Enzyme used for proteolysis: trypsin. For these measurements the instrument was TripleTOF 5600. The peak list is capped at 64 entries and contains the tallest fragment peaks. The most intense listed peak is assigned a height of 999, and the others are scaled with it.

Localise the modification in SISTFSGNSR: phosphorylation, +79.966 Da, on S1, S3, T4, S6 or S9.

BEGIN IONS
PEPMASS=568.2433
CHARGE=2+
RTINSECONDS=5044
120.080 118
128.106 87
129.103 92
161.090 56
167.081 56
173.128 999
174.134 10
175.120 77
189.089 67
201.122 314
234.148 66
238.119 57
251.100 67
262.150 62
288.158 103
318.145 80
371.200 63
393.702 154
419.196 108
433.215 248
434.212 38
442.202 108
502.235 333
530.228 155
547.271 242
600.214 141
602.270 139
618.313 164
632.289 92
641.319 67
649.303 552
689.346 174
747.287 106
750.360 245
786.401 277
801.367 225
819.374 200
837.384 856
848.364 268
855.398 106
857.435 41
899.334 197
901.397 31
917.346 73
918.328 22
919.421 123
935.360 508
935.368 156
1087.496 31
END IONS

On the basis of y5 at 600.214 and y6 at 747.287, the site that fits is S6, not T4. The assignment to S6 agrees with b3 at 288.158, y5 at 600.214 and y6 at 747.287, while the assignment to S3 does not. y2 at 262.150 and y4 at 433.215: consistent with S6, not with S9. Assigned site S6: SISTFS(+79.97)GNSR.

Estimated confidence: almost certain, 99%
Peak assignments: 175.120 [y1 +R]; 262.150 [y2 +S]; 433.215 [y4 +GN]; 600.214 [y5 +S(+79.97)]; 747.287 [y6 +F]; 935.360 [y8 +ST]; 201.122 [b2 +SI]; 288.158 [b3 +S]; 502.235 [y5-H3PO4]; 649.303 [y6-H3PO4]; 750.360 [y7-H3PO4]; 837.384 [y8-H3PO4]; 917.346 [y8-H2O]; 918.328 [y8-NH3]; 419.196 [y8-H3PO4 2+]; 173.128 [a2]; 161.090 [int. ST-CO]; 189.089 [int. ST]; 120.080 [F immonium]